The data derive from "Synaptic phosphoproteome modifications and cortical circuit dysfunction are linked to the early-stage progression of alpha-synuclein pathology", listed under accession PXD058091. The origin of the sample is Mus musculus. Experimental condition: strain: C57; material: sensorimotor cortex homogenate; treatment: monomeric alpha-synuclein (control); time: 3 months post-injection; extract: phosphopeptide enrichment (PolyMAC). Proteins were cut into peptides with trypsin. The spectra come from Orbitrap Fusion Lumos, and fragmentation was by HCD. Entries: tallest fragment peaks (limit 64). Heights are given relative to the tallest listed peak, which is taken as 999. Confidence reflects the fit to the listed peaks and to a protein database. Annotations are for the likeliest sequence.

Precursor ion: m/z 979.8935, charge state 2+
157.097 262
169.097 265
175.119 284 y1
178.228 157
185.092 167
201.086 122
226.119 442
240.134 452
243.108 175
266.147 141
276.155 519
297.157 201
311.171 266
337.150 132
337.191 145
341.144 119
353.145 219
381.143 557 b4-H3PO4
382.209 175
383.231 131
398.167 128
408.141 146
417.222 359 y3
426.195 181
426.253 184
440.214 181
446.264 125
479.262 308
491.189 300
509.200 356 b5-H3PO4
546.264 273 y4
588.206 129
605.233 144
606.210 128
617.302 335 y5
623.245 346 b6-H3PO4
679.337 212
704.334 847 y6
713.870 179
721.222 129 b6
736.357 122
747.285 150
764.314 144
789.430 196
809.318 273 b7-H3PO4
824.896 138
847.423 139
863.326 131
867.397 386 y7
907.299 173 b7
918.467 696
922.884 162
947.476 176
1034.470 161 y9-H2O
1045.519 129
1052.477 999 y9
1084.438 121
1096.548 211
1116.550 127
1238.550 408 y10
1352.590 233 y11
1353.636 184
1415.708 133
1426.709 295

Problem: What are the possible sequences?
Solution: (pyro)-QAS(ph)EQNWANYSAEQNR (99%)

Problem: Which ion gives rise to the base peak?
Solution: At m/z 1052.477: y9, corresponding to the last 9 residues (ANYSAEQNR), charge 1+.